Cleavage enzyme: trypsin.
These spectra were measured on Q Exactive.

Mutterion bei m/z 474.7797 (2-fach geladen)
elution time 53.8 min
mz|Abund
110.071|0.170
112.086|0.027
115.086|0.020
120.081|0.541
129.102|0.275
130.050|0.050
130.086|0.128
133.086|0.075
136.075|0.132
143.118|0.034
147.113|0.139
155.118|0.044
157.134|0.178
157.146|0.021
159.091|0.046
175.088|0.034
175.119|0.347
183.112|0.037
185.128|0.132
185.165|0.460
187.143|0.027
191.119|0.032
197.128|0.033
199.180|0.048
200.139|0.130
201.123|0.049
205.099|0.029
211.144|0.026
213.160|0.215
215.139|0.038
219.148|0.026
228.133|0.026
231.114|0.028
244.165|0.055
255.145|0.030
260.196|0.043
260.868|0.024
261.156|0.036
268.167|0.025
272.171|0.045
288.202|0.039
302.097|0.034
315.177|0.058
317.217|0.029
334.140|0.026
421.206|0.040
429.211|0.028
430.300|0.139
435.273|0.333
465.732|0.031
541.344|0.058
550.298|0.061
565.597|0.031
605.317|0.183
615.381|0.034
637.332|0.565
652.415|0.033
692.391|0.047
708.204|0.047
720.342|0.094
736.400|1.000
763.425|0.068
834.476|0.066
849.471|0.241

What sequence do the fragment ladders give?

The precursor's neutral mass is 947.545 Da, given m/z 474.7797 and charge 2+.

The y series is read from the C-terminus and starts from water plus a proton (19.018):
y1 175.119: +156.101 = R
y2 288.202: +113.083 = L/I
y3 435.273: +147.071 = F
y4 550.298: +115.025 = D
y5 637.332: +87.034 = S
y6 736.400: +99.068 = V
Final y -> MH+: 212.15 = tentatively L/I + V, order unknown

Sequence with mass gaps: [212.15]VSDFLR. L is written for L/I.

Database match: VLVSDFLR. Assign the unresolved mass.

212.15: VL, 212.152 by calculation
The peptide's calculated mass is 947.544 Da.

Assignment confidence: 0.99
Identified fragments:
| m/z | ion |
|---|---|
| 736.400 | y6 |
| 637.332 | y5 |
| 120.081 | imm. F |
| 185.165 | a2 |
| 175.119 | y1 |
| 435.273 | y3 |
| 213.160 | b2 |
| 550.298 | y4 |
| 288.202 | y2 |
| 112.086 | imm. R-NH3 |